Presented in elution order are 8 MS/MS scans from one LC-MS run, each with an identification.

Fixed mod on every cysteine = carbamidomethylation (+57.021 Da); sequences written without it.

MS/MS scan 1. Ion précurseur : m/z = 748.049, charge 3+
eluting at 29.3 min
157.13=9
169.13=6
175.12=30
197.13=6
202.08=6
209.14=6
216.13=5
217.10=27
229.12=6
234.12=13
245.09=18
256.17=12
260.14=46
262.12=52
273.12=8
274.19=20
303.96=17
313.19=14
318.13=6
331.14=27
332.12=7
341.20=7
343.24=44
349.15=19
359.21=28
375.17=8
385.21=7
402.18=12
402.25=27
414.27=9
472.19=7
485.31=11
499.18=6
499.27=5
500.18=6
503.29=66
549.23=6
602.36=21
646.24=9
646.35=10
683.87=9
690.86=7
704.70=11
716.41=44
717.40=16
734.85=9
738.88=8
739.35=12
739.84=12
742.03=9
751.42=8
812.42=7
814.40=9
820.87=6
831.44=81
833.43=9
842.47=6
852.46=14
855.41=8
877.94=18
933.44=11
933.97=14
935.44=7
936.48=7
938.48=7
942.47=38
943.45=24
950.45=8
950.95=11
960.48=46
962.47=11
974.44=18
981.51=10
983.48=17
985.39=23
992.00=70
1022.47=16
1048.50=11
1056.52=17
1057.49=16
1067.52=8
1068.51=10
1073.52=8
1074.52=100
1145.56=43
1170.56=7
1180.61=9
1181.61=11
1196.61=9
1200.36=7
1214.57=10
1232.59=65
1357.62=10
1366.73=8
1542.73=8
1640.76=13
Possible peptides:
#1 MKVEMEQGLSKETHEAAPVK (fairly high, 90%)
Modifications: none
Molecular formula: C95H160N26O32S2
Calculated mass: 2241.1133 Da
Identified fragments: b2 at 260.14; b3-H2O at 341.20; y3 at 343.24; b3 at 359.21; y4 at 414.27; y5 at 485.31; y12-H2O 2+ at 646.35; y13 2+ at 683.87; y14-H2O 2+ at 738.88; precursor-H2O 3+ at 742.03; y7 at 751.42; y15 2+ at 812.42; y8 at 852.46; y16 2+ at 877.94; y17-H2O 2+ at 933.44; y17 2+ at 942.47; b17 2+ at 950.45; b17 2+ M+1 at 950.95; y9 at 981.51; y18-NH3 2+ at 983.48; y18 2+ at 992.00; b19 2+ at 1048.50; y11 at 1196.61; y13 at 1366.73
Probable second peptide in the scan: FNSANEDNVTQVR (2+), giving y1 at 175.12; b2 at 262.12; y2 at 274.19; b3 at 349.15; y3 at 402.25; y4 at 503.29; y5 at 602.36; y6 at 716.41; y7 at 831.44; y8 at 960.48; y9 at 1074.52; y10 at 1145.56; y11 at 1232.59

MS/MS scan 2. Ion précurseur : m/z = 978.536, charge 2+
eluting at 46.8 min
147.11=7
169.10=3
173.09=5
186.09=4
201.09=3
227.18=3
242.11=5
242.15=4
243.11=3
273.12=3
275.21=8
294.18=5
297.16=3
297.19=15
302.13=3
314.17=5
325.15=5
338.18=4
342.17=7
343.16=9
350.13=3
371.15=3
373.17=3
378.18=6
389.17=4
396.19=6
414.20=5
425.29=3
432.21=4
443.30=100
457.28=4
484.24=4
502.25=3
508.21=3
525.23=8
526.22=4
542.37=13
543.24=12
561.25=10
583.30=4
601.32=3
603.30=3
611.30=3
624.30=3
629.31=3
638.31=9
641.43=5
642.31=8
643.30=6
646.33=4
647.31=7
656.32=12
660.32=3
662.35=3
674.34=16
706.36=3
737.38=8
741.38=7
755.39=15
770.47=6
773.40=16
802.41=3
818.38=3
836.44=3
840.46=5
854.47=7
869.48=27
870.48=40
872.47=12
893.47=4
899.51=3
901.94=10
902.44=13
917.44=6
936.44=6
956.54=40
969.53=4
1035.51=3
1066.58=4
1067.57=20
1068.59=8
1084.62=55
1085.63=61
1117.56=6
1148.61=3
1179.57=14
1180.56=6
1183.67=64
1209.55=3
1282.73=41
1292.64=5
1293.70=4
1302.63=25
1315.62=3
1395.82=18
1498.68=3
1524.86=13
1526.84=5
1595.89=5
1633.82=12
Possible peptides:
#1 ATSTAELVVQGEEVVPAKK (high, 99%)
Modifications: none
Molecular formula: C85H146N22O30
Calculated mass: 1955.0575 Da
Identified fragments: y1 at 147.11; int. PA at 169.10; b2 at 173.09; int. QG at 186.09; int. AE at 201.09; b3-H2O at 242.11; y2 at 275.21; int. PAK at 297.19; int. TAE at 302.13; int. AEL at 314.17; b4-H2O at 343.16; int. STAE at 389.17; b5-H2O at 414.20; y4-H2O at 425.29; b5 at 432.21; y4 at 443.30; y5 at 542.37; b6-H2O at 543.24; b6 at 561.25; y6 at 641.43; b7-H2O at 656.32; b7 at 674.34; b8-H2O at 755.39; y7 at 770.47; b8 at 773.40; y16-NH3 2+ at 840.46; b9-H2O at 854.47; b9 at 872.47; y8 at 899.51; y9 at 956.54; precursor-H2O 2+ at 969.53; y10-H2O at 1066.58; y10-NH3 at 1067.57; y11 at 1183.67; y12 at 1282.73; b13 at 1315.62; y13 at 1395.82; y14 at 1524.86; y15 at 1595.89

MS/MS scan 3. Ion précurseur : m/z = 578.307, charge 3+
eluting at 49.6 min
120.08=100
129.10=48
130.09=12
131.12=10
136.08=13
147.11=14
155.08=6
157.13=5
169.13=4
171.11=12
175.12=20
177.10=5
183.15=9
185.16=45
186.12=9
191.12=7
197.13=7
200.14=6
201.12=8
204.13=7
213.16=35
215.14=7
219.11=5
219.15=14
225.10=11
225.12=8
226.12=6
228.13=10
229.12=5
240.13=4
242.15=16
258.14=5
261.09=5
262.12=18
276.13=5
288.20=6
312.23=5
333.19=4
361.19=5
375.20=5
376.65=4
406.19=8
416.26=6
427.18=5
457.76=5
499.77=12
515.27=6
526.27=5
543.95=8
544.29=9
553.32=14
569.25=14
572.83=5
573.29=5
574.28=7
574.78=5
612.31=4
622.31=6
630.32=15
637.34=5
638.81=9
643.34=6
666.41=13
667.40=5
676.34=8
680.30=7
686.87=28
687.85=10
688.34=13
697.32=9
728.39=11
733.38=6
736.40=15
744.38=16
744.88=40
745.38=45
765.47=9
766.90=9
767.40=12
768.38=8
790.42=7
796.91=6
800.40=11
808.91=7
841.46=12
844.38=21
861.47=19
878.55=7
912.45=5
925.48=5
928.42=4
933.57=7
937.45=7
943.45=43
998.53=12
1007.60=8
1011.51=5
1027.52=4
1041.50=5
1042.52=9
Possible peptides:
#1 GGFVLNFHADTELGKK (high, 99%)
Modifications: none
Molecular formula: C79H121N21O23
Calculated mass: 1731.8944 Da
Identified fragments: Imm-F at 120.08; y1-H2O at 129.10; y1-NH3 at 130.09; y1 at 147.11; b3 at 262.12; a4 at 333.19; b4 at 361.19; int. LNF at 375.20; y9 2+ at 499.77; y11 2+ at 630.32; y12 2+ at 686.87; y13 2+ at 736.40; y8 at 861.47; b9-H2O at 925.48; y9 at 998.53

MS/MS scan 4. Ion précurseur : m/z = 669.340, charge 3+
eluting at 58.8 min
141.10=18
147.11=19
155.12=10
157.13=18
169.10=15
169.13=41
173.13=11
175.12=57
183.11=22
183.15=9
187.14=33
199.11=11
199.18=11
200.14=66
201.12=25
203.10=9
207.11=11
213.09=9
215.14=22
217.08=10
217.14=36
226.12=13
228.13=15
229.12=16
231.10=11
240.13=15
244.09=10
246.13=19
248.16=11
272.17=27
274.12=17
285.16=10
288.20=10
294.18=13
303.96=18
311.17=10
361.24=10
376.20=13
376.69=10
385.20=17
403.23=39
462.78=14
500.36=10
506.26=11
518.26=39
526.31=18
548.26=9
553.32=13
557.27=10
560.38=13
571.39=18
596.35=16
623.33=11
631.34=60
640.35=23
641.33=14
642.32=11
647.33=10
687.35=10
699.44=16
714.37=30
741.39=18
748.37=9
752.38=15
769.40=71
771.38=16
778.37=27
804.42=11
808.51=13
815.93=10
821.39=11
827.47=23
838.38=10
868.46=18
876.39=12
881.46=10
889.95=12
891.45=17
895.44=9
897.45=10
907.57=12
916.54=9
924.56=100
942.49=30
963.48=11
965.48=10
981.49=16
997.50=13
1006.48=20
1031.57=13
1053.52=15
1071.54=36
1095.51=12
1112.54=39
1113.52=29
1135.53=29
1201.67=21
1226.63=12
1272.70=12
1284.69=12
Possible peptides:
#1 NLTEEM[+15.9949]AGLDENIAKLTK (fairly high, 90%)
Modifications: oxidation on M6
Molecular formula: C84H144N22O32S
Calculated mass: 2005.0038 Da
Identified fragments: y1 at 147.11; a2 at 200.14; b2 at 228.13; y2 at 248.16; b3-H2O at 311.17; y3 at 361.24; y5 at 560.38; y16 2+ at 889.95; y8 at 916.54; y9 at 1031.57; y11 at 1201.67; y12 at 1272.70

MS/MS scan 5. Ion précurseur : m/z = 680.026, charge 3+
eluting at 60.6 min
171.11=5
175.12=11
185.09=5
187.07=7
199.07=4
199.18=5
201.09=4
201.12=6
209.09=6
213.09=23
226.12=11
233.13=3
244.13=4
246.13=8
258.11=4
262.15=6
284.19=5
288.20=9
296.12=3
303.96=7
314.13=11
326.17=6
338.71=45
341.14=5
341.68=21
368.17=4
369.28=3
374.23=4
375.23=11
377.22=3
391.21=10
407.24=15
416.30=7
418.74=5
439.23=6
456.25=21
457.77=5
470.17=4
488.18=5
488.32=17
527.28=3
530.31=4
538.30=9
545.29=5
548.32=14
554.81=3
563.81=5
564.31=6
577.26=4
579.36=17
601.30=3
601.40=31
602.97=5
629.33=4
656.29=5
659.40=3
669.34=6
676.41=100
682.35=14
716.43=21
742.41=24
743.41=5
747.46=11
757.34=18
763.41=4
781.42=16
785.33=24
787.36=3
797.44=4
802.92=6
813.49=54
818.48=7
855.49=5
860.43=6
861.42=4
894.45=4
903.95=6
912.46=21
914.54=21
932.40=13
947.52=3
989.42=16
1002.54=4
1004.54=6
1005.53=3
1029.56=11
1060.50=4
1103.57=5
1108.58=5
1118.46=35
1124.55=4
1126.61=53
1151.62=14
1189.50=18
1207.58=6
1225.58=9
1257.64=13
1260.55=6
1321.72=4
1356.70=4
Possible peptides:
#1 DKTSIHVMPDTPDILLSR (high, 99%)
Modifications: none
Molecular formula: C88H148N24O29S
Calculated mass: 2037.0565 Da
Identified fragments: y1 at 175.12; b2-H2O at 226.12; b2 at 244.13; y2 at 262.15; int. PDT-H2O at 296.12; int. PDT at 314.13; int. PDI at 326.17; b6 2+ at 341.68; int. HVM at 368.17; y3 at 375.23; b7 2+ at 391.21; y7 2+ at 407.24; int. TSIH at 439.23; y8 2+ at 457.77; y4 at 488.32; b5-H2O at 527.28; b5 at 545.29; y10-H2O 2+ at 554.81; y10 2+ at 563.81; y10 2+ M+1 at 564.31; y5 at 601.40; y11 2+ at 629.33; b6 at 682.35; y6 at 716.43; b7-H2O at 763.41; b7 at 781.42; y7 at 813.49; b8-H2O at 894.45; b8 at 912.46; y8 at 914.54; y9 at 1029.56; y10-H2O at 1108.58; b10 at 1124.55; y10 at 1126.61; b11-H2O at 1207.58; b11 at 1225.58; y11 at 1257.64; y12 at 1356.70

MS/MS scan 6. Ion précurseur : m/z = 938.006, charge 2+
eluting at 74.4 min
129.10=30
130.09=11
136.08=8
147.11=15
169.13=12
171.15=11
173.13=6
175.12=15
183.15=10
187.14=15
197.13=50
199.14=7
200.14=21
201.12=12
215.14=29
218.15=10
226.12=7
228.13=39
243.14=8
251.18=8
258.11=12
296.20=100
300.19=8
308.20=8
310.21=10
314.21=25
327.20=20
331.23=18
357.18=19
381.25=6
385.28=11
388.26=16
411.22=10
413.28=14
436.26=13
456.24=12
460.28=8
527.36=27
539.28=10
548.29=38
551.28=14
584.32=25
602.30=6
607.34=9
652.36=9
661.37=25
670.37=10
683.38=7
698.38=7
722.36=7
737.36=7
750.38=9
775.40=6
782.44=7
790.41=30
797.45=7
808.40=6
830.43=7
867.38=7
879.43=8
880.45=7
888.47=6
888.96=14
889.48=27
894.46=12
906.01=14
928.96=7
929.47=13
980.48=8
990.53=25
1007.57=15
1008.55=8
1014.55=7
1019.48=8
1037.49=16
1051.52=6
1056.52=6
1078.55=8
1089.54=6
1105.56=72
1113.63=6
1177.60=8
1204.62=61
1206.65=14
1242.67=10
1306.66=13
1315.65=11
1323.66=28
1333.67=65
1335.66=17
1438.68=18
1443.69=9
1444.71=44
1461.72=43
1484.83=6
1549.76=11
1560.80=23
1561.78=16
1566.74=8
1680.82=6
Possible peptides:
#1 ITVVQEVDTVEICGALK isolated at M+1 (fairly high, 90%)
Modifications: only the fixed ones
Molecular formula: C81H140N20O28S
Calculated mass: 1872.9867 Da
Identified fragments: y1-H2O at 129.10; y1-NH3 at 130.09; y1 at 147.11; int. VV-CO at 171.15; int. TV-CO at 173.13; a2 at 187.14; b2-H2O at 197.13; int. VV at 199.14; int. VQ-CO at 200.14; int. TV at 201.12; b2 at 215.14; int. VQ at 228.13; int. QE at 258.11; b3-H2O at 296.20; int. TVV at 300.19; b3 at 314.21; int. VVQ at 327.20; y3 at 331.23; int. VQE at 357.18; a4 at 385.28; y4 at 388.26; b4 at 413.28; int. VVQE at 456.24; y5 at 548.29; b6-H2O at 652.36; y6 at 661.37; b6 at 670.37; y13-H2O 2+ at 722.36; y7 at 790.41; y15 2+ at 830.43; y8 at 889.48; y9 at 990.53; y10 at 1105.56; y11 at 1204.62; y12-H2O at 1315.65; y12 at 1333.67; y13-NH3 at 1444.71; y13 at 1461.72; y14 at 1560.80

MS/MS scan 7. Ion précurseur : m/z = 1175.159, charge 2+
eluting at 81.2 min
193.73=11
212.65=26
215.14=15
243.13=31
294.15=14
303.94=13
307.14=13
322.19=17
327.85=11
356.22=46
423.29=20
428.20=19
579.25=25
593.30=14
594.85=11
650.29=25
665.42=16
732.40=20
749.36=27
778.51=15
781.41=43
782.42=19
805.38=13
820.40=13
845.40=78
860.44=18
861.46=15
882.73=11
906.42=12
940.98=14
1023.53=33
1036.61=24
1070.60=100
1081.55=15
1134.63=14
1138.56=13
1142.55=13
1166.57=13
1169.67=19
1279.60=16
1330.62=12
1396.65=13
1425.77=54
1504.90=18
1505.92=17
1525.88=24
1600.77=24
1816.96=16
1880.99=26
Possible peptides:
#1 ELLLPVLIKDQLEPPEIDM[+15.9949]K (fairly high, 90%)
Modifications: oxidation on M19
Molecular formula: C107H181N23O33S
Calculated mass: 2348.2913 Da
Identified fragments: a2 at 215.14; b2 at 243.13; y2 at 294.15; b3 at 356.22; int. LLPV at 423.29; b6 at 665.42; b7 at 778.51; y7-CH4SO at 781.41; y7 at 845.40; y9-CH4SO at 1023.53; y11 at 1330.62; b13 at 1504.90; y16 at 1880.99

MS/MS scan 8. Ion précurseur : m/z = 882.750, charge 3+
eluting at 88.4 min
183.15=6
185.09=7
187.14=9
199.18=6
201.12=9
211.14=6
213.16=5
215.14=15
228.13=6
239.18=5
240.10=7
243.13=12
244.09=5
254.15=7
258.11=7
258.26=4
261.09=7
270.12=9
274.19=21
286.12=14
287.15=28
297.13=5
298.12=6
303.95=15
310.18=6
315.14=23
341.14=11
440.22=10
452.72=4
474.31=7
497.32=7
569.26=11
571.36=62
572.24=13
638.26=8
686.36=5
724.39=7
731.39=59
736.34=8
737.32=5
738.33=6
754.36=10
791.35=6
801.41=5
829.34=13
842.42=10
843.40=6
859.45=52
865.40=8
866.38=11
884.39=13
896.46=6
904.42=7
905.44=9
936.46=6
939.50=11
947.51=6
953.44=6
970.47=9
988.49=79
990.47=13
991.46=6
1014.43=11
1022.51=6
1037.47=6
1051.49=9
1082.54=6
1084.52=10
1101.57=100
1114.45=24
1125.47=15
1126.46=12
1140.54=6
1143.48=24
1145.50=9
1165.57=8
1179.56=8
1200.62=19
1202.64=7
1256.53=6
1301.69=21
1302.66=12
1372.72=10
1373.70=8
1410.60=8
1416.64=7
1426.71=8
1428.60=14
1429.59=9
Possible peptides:
#1 QWPGDAVEMEMATVLEQCPSIVR (high, 99%)
Modifications: only the fixed ones
Molecular formula: C113H180N30O37S3
Calculated mass: 2645.2288 Da
Identified fragments: int. PS at 185.09; int. TV at 201.12; int. VL at 213.16; int. LE-CO at 215.14; int. EQ-H2O at 240.10; int. LE at 243.13; int. GDA at 244.09; int. EQ at 258.11; int. EM at 261.09; y2 at 274.19; a2 at 287.15; b2-H2O at 297.13; b2-NH3 at 298.12; b2 at 315.14; int. PGDA at 341.14; int. PGDAV at 440.22; y4 at 474.31; int. PGDAVE at 569.26; y5 at 571.36; b6-NH3 at 638.26; y6 at 731.39; b7-H2O at 736.34; b7-NH3 at 737.32; b7 at 754.36; y7-NH3 at 842.42; y7 at 859.45; b8-H2O at 865.40; b8-NH3 at 866.38; y8-H2O at 970.47; y8 at 988.49; b9 at 1014.43; y9 at 1101.57; b10-H2O at 1125.47; b10-NH3 at 1126.46; b10 at 1143.48; y10 at 1200.62; y11 at 1301.69; y12 at 1372.72; b13-H2O at 1428.60; b13-NH3 at 1429.59

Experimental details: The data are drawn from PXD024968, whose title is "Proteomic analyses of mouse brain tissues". The biological source of the sample is Mus musculus. Proteins were digested with trypsin. Spectra from Q Exactive HF, fragmentation method HCD.